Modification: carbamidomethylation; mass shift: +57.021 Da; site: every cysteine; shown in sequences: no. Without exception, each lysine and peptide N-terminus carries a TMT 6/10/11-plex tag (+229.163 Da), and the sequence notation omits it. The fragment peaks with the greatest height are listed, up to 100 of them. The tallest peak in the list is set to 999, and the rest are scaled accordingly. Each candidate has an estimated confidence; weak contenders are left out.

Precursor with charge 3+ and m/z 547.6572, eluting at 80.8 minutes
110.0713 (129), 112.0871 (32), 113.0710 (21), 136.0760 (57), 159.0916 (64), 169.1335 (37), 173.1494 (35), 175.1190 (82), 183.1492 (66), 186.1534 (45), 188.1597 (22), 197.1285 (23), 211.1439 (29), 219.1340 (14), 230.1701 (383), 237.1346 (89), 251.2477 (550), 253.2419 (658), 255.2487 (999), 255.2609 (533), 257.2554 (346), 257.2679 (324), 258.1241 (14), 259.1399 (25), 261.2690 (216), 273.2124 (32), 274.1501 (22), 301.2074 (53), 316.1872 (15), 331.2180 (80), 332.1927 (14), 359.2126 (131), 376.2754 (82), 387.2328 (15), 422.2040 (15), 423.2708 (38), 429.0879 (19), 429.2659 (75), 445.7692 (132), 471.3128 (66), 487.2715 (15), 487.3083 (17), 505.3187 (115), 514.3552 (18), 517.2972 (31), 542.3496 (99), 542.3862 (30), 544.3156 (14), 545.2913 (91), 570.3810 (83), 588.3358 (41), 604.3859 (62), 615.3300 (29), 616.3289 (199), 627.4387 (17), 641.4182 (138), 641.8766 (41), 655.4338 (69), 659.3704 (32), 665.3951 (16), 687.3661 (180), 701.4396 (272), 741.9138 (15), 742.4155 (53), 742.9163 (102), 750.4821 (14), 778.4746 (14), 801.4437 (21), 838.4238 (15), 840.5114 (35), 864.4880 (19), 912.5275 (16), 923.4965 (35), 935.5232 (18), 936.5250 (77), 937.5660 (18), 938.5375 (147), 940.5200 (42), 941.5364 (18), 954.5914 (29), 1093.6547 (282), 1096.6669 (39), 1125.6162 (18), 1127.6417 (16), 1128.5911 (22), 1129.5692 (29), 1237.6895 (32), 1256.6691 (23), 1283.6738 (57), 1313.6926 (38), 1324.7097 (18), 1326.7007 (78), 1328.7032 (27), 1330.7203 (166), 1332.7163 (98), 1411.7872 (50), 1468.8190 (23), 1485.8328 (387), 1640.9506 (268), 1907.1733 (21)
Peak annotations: 376.2754 (y(1) +K) | 505.3187 (y(2) +E) | 604.3859 (y(3) +V) | 701.4396 (y(4) +P) | 954.5914 (y(6) +PR) | 1096.6669 (y(8) +AA) | 641.8766 (y(9) 2+ +W) | 359.2126 (b(1) +E) | 545.2913 (b(2) +W) | 616.3289 (b(3) +A) | 687.3661 (b(4) +A) | 940.5200 (b(6) +PR) | 487.3083 (y(2)-H2O) | 840.5114 (y(5)-NH3) | 937.5660 (y(6)-NH3) | 923.4965 (b(6)-NH3) | 331.2180 (a(1)) | 517.2972 (a(2)) | 588.3358 (a(3)) | 659.3704 (a(4)) | 912.5275 (a(6)) | 1640.9506 (precursor) | 112.0871 (imm. R-NH3) | 159.0916 (imm. W) | 230.1701 (cleaved tag)
Call: EWAAPRPVEK
Est. probability: 0.99
Chemical formula: C70[13C]8H123N17[15N]2O19; Calculated mass: 1639.9452 Da; Precursor error: +2.8 ppm; Matched intensity: 24%; Observed mass: 1639.950 Da

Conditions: Sample species: Cyprinodon variegatus. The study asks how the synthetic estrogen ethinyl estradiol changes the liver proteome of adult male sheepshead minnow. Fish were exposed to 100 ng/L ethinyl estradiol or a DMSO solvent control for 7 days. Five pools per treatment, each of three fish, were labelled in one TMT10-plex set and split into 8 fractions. The proteins underwent trypsin digestion. For these measurements the instrument was LTQ Orbitrap Elite.